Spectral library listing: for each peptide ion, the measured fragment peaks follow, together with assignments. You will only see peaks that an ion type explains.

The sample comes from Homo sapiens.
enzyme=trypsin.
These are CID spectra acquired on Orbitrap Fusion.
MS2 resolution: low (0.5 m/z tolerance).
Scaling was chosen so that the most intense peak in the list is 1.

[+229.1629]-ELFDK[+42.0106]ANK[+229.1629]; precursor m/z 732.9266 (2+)
331.30 0.289 = a(1)
359.22 0.716 = b(1)
376.24 0.673 = y(1)
472.35 0.782 = b(2)
490.24 0.643 = y(2)
561.24 0.646 = y(3)
619.37 0.767 = b(3)
714.43 0.784 = y(4)-NH3
723.80 0.672 = parent-H2O++
846.31 0.658 = y(5)
904.46 0.412 = b(5)
975.66 0.501 = b(6)
993.57 0.693 = y(6)
1089.72 0.398 = b(7) or y(7)-NH3
1107.02 1.000 = y(7)
Confidence in the match: very strong, 99%

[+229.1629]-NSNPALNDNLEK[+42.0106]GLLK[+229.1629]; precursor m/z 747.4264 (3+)
376.20 0.453 = y(1)
489.34 0.527 = y(2)
528.48 0.125 = b(8)++
545.29 0.174 = b(3)
602.32 0.120 = y(3)
641.85 0.413 = b(10)++
659.42 0.619 = y(4)
697.76 0.114 = b(11)-H2O++ or b(11)-NH3++
706.33 0.117 = b(11)++
708.27 0.096 = y(10)++
782.60 0.168 = b(12)-H2O++
791.52 0.417 = b(12)++
809.30 0.097 = b(6)-NH3
811.33 0.240 = b(13)-NH3++ or b(13)-H2O++
820.05 0.957 = b(13)++
826.42 0.153 = b(6)
829.58 0.115 = y(5)
876.62 1.000 = b(14)++
923.99 0.083 = b(15)-H2O++
933.21 0.708 = b(15)++
940.53 0.085 = b(7) or y(6)-H2O
958.60 0.098 = y(6)
Confidence in the match: very strong, 99%

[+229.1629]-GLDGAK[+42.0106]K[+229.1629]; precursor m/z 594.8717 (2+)
372.27 0.047 = a(2)
376.18 0.160 = y(1)
400.20 0.096 = b(2)
515.30 1.000 = b(3)
546.24 0.122 = y(2)
572.18 0.129 = b(4)
585.96 0.560 = parent-H2O++
643.34 0.067 = b(5)
674.34 0.909 = y(4)
675.36 0.072 = y(4) isotope
789.35 0.112 = y(5)
Confidence in the match: strong, 95%

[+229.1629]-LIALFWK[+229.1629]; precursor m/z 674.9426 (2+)
315.27 0.233 = a(1)
343.18 0.657 = b(1)
376.33 0.650 = y(1)
456.26 0.627 = b(2)
527.31 0.767 = b(3)
562.29 0.813 = y(2)
640.39 0.882 = b(4)
665.77 0.486 = parent-H2O++
709.54 1.000 = y(3)
787.46 0.794 = b(5)
822.44 0.737 = y(4)
893.53 0.873 = y(5)
1006.72 0.963 = y(6)
Confidence in the match: strong, 90%
Could also be: [+229.1629]-LLAIFWK[+229.1629] [very weak, 5%]

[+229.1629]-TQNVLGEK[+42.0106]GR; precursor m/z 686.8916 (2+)
331.22 0.111 = b(1)
402.26 0.325 = y(3)
571.58 0.148 = b(8)++
573.19 0.204 = b(3)
588.23 0.260 = y(5)
644.38 0.156 = a(4)
672.19 0.836 = b(4)
678.02 1.000 = parent-H2O++
701.08 0.322 = y(6)
785.50 0.355 = b(5)
800.44 0.120 = y(7)
842.61 0.111 = b(6)
914.71 0.205 = y(8)
971.48 0.376 = b(7)
1042.61 0.156 = y(9)
Confidence in the match: very strong, 99%

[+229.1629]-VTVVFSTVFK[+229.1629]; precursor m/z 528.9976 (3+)
376.36 0.151 = y(1)
388.33 0.108 = b(5)++
431.84 0.026 = b(6)++
473.35 0.601 = b(7)-H2O++
482.24 0.054 = b(7)++
511.42 0.185 = b(3)-H2O
523.41 1.000 = y(2)
605.49 0.233 = b(9)++
622.35 0.053 = y(3)
628.40 0.060 = b(4)
775.42 0.030 = b(5)
945.58 0.225 = b(7)-H2O
946.60 0.060 = b(7)-H2O isotope
Confidence in the match: very strong, 99%